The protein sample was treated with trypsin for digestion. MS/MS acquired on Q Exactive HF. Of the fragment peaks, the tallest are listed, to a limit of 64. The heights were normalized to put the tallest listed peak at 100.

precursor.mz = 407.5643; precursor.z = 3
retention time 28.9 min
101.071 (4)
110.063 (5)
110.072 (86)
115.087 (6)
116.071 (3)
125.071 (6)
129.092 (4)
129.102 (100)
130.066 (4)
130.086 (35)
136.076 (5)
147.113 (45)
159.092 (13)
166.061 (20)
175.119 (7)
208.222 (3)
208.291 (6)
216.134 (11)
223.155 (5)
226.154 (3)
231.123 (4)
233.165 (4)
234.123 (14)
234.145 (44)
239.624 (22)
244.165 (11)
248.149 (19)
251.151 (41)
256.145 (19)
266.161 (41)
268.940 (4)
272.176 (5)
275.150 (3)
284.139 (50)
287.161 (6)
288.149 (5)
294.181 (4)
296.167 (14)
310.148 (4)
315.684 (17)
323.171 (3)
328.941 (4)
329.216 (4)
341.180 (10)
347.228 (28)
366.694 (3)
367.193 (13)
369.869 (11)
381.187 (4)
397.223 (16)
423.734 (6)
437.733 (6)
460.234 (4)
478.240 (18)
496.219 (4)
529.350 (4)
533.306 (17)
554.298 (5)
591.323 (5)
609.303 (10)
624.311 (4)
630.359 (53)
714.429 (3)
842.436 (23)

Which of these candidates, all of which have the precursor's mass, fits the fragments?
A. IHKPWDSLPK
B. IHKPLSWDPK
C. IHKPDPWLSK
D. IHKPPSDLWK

The peptide is IHKPDPWLSK (C).

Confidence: 99%
Marked peaks: y1-H2O+ 129.10, immonium H 110.07, y5+ 630.36, int PW 284.14, y1+ 147.11, y2+ 234.15, int HK 266.16, b2+ 251.15, y1-NH3+ 130.09, y3+ 347.23, y7+ 842.44, int PW-CO 256.15, int HKPD 478.24, y5++ 315.68, y4+ 533.31, int PWL 397.22, b5++ 296.17, immonium W 159.09, y9+++ 369.87, y2-H2O+ 216.13, int KPD 341.18, int PDPWL 609.30, b7++ 437.73, b5-H2O++ 287.16, b5+ 591.32, a2+ 223.16, y9++ 554.30, int PDPW 496.22, y3-H2O+ 329.22, int KP 226.15